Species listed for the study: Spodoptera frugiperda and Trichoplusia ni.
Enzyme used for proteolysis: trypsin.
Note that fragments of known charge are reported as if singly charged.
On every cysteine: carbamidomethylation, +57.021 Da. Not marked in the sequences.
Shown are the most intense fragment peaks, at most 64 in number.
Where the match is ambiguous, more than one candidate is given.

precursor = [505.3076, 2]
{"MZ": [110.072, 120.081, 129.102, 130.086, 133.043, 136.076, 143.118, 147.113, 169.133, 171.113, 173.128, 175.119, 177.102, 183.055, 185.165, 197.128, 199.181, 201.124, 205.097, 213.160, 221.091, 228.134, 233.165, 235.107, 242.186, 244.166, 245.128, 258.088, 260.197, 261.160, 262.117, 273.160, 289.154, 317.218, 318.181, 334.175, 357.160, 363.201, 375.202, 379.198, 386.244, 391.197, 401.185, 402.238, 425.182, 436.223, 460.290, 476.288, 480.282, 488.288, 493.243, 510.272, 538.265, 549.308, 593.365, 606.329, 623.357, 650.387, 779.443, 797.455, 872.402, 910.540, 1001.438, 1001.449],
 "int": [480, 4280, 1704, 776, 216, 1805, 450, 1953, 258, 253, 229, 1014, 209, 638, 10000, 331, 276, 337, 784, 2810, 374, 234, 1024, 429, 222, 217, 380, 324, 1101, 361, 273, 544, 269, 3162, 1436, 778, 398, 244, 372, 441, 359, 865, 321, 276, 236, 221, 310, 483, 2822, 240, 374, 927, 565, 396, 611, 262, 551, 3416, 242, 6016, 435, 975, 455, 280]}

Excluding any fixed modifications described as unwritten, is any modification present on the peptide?
No modification to report.

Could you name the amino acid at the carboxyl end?
Residue: lysine (K).

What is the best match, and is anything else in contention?
#1 VLFGLYGLK, secure

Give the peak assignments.
185.165 [a2]; 797.455 [y7]; 120.081 [imm F]; 650.387 [y6]; 317.218 [y3]; 480.282 [y4]; 213.160 [b2]; 147.113 [y1]; 136.076 [imm Y]; 129.102 [y1-H2O]; 318.181 [int(LFG)]; 260.197 [y2]; 233.165 [int(LF-CO)]; 910.540 [y8]; 391.197 [int(GLYG)]; 205.097 [int(FG)]; 334.175 [int(GLY)]; 130.086 [y1-NH3]; 593.365 [y5]; 143.118 [int(GL-CO)]; 221.091 [int(YG)]; 261.160 [int(LF)]; 171.113 [int(GL)]; 242.186 [y2-H2O]; 177.102 [int(FG-CO)]